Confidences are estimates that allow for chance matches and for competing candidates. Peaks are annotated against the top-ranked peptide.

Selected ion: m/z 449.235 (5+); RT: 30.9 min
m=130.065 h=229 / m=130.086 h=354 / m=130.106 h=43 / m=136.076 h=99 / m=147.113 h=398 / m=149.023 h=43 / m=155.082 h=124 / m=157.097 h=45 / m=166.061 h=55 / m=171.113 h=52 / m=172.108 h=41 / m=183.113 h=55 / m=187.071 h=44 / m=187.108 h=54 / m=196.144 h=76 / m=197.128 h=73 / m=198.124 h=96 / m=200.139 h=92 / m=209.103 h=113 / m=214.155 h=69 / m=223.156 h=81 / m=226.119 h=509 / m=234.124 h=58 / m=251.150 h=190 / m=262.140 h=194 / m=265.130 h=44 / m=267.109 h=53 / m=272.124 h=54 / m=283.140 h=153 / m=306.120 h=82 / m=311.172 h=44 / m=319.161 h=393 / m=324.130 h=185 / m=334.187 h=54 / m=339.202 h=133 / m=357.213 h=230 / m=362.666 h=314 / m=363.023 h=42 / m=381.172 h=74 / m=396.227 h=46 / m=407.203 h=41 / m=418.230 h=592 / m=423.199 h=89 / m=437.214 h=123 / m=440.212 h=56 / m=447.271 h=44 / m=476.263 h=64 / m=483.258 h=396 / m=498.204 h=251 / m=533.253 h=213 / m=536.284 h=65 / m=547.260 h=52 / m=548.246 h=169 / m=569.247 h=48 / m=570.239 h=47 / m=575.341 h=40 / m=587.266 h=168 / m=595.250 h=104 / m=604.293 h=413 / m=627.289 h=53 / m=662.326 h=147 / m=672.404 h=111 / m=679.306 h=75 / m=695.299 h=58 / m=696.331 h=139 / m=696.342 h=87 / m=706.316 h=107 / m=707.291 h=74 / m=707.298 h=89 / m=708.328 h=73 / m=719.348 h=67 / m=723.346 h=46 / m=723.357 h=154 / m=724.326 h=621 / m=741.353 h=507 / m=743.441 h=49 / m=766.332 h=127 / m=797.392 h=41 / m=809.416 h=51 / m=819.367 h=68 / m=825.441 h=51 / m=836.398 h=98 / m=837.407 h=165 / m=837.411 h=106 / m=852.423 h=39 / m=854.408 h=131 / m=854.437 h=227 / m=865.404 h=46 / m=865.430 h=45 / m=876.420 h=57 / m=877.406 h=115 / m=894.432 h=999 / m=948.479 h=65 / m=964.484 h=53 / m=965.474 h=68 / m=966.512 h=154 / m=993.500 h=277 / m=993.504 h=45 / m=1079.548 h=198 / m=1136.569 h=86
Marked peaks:
- y1-NH3, 130.086
- y1, 147.113
- GP internal, 155.082
- GV internal, 157.097
- LG internal, 171.113
- b2-NH3, 183.113
- AD internal, 187.071
- PQ-CO internal, 198.124
- b2, 200.139
- HA internal, 209.103
- HL-CO internal, 223.156
- PQ internal, 226.119
- HL internal, 251.150
- y2, 262.140
- EH internal, 267.109
- DVG internal, 272.124
- GPQ internal, 283.140
- b3-H2O, 311.172
- y3, 319.161
- HAD internal, 324.130
- PQL internal, 339.202
- b6(2+), 362.666
- LGPQ internal, 396.227
- y4, 418.230
- HADV internal, 423.199
- EHLG internal, 437.214
- b4-H2O, 440.212
- PQLH internal, 476.263
- y5, 533.253
- b5-NH3, 570.239
- b5, 587.266
- y6, 604.293
- PQLHAD internal, 662.326
- a6, 696.331
- b6-H2O, 706.316
- b6-NH3, 707.298
- y7-H2O, 723.346
- b6, 724.326
- y7, 741.353
- a7, 809.416
- b7, 837.411
- y8, 854.437
- b8-H2O, 876.420
- b8-NH3, 877.406
- b8, 894.432
- y18-H2O(2+), 948.479
- y9-H2O, 964.484
- y9-NH3, 965.474
- b9, 993.500
- y10, 1079.548
- y11, 1136.569
Top hit: KAEEEHLGVLGPQLHADVGDK (99%)
PTMs: none; Elemental formula: C97H156N28O33; Cleavages seen: 16 of 20; Protein: Ceruloplasmin (CP, F6PQ46); Species: Equus caballus

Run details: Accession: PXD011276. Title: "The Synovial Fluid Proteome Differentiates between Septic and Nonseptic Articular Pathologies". The origin of the sample is Equus caballus. Conditions of this sample: material: synovial fluid; health: osteochondrosis; extract: ProteoMiner low-abundance protein enrichment, on-bead tryptic digest. Proteins were subjected to digestion with trypsin. Tandem mass spectra were obtained on Q Exactive.